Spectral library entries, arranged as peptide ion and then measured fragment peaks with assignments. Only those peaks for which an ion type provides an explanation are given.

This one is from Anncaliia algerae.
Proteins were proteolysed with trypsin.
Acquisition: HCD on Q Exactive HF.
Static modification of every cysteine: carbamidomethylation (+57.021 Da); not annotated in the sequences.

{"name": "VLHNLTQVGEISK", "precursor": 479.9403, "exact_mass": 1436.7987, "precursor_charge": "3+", "msms": [[101.071, 27, "immonium Q"], [102.055, 19, "immonium E"], [110.072, 42, "immonium H"], [129.102, 100, "y1-H2O"], [130.086, 32, "y1-NH3"], [147.113, 68, "y1"], [185.165, 17, "a2"], [213.160, 12, "b2"], [216.135, 12, "y2-H2O"], [234.146, 39, "y2"], [267.149, 21, "y5(2+)"], [347.230, 22, "y3"], [464.264, 13, "b4"], [533.294, 52, "y5"], [577.347, 24, "b5"], [632.363, 39, "y6"], [743.394, 16, "y7-NH3"]]}
How sure: very high